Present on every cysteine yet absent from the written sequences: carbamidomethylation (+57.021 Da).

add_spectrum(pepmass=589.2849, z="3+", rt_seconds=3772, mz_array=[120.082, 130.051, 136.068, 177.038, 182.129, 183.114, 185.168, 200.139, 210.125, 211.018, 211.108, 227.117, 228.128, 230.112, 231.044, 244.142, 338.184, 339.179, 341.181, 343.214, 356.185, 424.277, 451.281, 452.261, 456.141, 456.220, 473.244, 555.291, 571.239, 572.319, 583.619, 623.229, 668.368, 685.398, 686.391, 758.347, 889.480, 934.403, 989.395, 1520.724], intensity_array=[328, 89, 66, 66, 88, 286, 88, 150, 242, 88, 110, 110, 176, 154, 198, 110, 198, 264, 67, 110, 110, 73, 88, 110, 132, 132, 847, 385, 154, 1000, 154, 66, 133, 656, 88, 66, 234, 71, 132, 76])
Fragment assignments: none
Shortlist: unassigned

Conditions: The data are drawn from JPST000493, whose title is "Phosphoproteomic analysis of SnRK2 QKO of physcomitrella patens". Sample details: organism: Physcomitrella patens. Proteins were proteolysed with trypsin. MS/MS acquired on TripleTOF 5600.